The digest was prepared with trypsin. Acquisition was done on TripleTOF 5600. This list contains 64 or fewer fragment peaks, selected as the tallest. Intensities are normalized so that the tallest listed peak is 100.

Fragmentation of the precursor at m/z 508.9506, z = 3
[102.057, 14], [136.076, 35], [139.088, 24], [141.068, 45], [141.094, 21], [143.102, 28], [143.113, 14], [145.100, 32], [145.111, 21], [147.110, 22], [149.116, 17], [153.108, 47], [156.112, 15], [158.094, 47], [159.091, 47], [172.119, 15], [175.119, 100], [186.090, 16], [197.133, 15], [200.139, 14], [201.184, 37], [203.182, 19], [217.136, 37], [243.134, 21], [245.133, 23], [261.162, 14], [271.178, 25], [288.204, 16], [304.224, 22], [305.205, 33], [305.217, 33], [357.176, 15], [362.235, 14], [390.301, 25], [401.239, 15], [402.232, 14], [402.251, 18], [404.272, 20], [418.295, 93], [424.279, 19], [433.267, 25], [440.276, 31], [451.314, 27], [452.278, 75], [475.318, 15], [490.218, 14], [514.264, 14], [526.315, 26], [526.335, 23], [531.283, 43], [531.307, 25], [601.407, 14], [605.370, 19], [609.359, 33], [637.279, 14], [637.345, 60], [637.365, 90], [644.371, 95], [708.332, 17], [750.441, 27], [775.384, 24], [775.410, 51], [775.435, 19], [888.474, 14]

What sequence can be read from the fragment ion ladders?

The 3+ precursor at m/z 508.9506 corresponds to a neutral mass of 1523.830 Da.

y series from the C-terminal end, starting value H2O + H+ (19.018):
y1 175.119: +156.101 = R
y2 288.204: +113.085 = L/I
y3 402.251: +114.047 = N
y4 531.283: +129.032 = E
y5 644.371: +113.088 = L/I
y6 775.410: +131.039 = M
From the last y ion to the whole peptide (MH+): 749.43 = residues left unassigned

Series: b; read from: N-terminus; start: a proton (1.007):
b1 452.278: +451.271 = F with the terminal +304.21
b3 637.365: +185.087 = possibly A + N, or G + Q (order not shown)
b4 750.441: +113.076 = L/I

Putting the steps together: (itraq8)-F<185.087>LMLENLR. This is not a full sequence. Leu and Ile weigh the same, so both are written L.

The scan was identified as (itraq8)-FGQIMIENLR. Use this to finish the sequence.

185.087: GQ, 185.080 by calculation
The peptide's calculated mass is 1523.844 Da.

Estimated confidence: high
Assignments: [(158.094, "y1-17"), (175.119, "y1"), (271.178, "y2-17"), (288.204, "y2"), (357.176, "int IEN"), (402.251, "y3"), (424.279, "a1"), (452.278, "b1"), (514.264, "y4-17"), (531.283, "y4"), (609.359, "a3"), (637.365, "b3"), (644.371, "y5"), (750.441, "b4"), (775.410, "y6")]